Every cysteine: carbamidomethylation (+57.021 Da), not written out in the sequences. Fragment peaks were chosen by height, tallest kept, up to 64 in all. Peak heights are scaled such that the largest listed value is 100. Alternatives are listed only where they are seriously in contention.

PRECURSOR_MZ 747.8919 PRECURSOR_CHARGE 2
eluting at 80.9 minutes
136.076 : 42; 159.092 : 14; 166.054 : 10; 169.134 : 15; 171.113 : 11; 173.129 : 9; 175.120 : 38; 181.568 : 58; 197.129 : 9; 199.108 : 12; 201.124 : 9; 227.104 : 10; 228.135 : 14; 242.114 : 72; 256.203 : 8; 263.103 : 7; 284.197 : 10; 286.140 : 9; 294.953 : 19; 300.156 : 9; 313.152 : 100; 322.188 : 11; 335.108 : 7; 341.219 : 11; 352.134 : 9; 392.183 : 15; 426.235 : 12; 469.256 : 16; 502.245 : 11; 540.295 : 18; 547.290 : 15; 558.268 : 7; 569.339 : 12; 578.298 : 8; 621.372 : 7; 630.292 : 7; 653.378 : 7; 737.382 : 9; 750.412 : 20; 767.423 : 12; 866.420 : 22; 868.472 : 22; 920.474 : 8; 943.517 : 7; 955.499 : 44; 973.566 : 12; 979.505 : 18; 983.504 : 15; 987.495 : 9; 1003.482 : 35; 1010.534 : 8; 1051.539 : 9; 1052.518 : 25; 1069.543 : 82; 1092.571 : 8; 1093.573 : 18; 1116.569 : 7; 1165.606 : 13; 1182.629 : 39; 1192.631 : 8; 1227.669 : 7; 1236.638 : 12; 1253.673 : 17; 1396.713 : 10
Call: (+42.01)-AQALNSTNIAFFR
ID confidence: 99%
Calculated mass: 1493.7627 Da | Precursor error: +4.4 ppm | Intensity explained: 45% | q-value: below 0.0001 | Protein's organism: Saccharomyces cerevisiae
Peak labels:
175.120	y1
322.188	y2
469.256	y3
540.295	y4
653.378	y5
767.423	y6
868.472	y7
1069.543	y9
1182.629	y10
1253.673	y11
242.114	b2
313.152	b3
426.235	b4
1051.539	y9-H2O
1052.518	y9-NH3
1165.606	y10-NH3
1236.638	y11-NH3
228.135	internal LN

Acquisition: Taxon: Saccharomyces cerevisiae. Sample details: material: cells; medium: medium lacking leucine and uracil. The protein sample was treated with trypsin for digestion. Mass spectrometer Orbitrap Eclipse, fragmentation HCD.